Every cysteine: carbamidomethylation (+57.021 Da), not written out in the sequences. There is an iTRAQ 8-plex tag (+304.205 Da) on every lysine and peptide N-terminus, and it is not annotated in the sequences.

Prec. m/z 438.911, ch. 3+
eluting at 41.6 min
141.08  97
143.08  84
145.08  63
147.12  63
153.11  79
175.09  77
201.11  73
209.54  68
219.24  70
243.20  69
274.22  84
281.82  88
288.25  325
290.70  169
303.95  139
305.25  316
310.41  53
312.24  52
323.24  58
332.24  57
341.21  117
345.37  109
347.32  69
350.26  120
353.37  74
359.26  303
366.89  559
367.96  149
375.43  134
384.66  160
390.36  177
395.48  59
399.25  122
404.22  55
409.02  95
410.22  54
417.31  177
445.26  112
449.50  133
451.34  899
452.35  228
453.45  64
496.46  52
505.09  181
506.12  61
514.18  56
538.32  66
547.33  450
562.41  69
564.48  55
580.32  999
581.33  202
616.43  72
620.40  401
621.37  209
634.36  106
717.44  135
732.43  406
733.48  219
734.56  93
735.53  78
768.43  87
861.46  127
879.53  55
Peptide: LESTYEIR (confidence 99%)
Chemical formula: C51[13C]7H95N14[15N]O19 | Monoisotopic mass: 1313.7134 Da | Matched intensity: 38% | Backbone bonds with an ion: 7 of 7 | Neutral mass: 1313.711 Da | Order not fixed by the main ion series: none
Explained peaks:
141.08  97 ?
143.08  84 ?
145.08  63 ?
147.12  63 ?
153.11  79 ?
175.09  77 y1
201.11  73 ?
209.54  68 ?
219.24  70 ?
243.20  69 ?
274.22  84 ?
281.82  88 y4-H2O 2+
288.25  325 y2
290.70  169 y4 2+
303.95  139 ?
305.25  316 ?
310.41  53 ?
312.24  52 ?
323.24  58 ?
332.24  57 ?
341.21  117 y5 2+
345.37  109 ?
347.32  69 ?
350.26  120 ?
353.37  74 ?
359.26  303 b4-H2O 2+
366.89  559 ?
367.96  149 ?
375.43  134 ?
384.66  160 y6 2+
390.36  177 a1
395.48  59 ?
399.25  122 y3-H2O
404.22  55 ?
409.02  95 ?
410.22  54 ?
417.31  177 y3
445.26  112 ?
449.50  133 y7 2+
451.34  899 ?
452.35  228 ?
453.45  64 ?
496.46  52 ?
505.09  181 ?
506.12  61 ?
514.18  56 ?
538.32  66 ?
547.33  450 b2
562.41  69 ?
564.48  55 ?
580.32  999 y4
581.33  202 y4 isotope
616.43  72 b3-H2O
620.40  401 ?
621.37  209 ?
634.36  106 b3
717.44  135 b4-H2O
732.43  406 ?
733.48  219 ?
734.56  93 ?
735.53  78 ?
768.43  87 y6
861.46  127 ?
879.53  55 ?

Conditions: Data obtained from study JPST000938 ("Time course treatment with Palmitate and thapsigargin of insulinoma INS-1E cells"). Taxon: Rattus rattus. Sample details: material: INS-1E insulinoma cells; strain: INS-1E. The peptides result from digestion with trypsin. The spectra come from LTQ Orbitrap Velos, and fragmentation was by CID. Fragment masses are of low resolution, good to about 0.5 m/z.